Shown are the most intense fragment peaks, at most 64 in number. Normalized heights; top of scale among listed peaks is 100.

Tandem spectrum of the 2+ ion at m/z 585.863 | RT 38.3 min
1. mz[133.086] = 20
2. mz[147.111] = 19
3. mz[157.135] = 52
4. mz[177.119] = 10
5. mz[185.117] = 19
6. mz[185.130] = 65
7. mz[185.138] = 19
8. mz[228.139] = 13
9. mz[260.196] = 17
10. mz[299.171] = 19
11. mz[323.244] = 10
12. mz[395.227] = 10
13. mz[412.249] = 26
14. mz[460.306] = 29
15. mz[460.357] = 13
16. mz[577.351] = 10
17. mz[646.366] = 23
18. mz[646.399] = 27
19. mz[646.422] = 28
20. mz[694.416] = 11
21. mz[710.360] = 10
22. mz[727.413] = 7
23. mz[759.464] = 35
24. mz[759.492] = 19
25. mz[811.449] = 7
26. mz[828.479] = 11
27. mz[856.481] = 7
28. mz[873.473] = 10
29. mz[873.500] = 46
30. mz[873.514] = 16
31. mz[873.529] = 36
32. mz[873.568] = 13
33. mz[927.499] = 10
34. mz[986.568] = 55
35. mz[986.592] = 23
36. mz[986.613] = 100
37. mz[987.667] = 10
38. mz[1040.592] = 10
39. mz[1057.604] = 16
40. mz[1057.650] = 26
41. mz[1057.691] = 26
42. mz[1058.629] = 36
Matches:
#1 IALNLWSIIK - 99%
Formula: C57H95N13O13 | Calculated mass: 1169.7172 Da | Cleavages seen: 8 of 9 | Measured neutral mass: 1169.711 Da | Order not shown by the fragments: S7-I8
Peak labels: y(1) = 147.111; a(2) = 157.135; b(2) = 185.130; y(2) = 260.196; int ALN = 299.171; b(4)-NH3 = 395.227; b(4) = 412.249; y(4) = 460.306; p-NH3++ = 577.351; y(5) = 646.399; y(6) = 759.464; y(7)-NH3 = 856.481; y(7) = 873.514; y(8) = 986.613; y(9)-NH3 = 1040.592; y(9) = 1057.650

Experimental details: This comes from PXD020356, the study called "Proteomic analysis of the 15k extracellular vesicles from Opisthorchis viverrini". The sample is from Opisthorchis viverrini. Conditions of this sample: material: extracellular vesicles pelleting at 15,000 g (microvesicles); extract: EV cargo (luminal) proteins. Peptides were produced with trypsin as the protease. Run on TripleTOF 6600.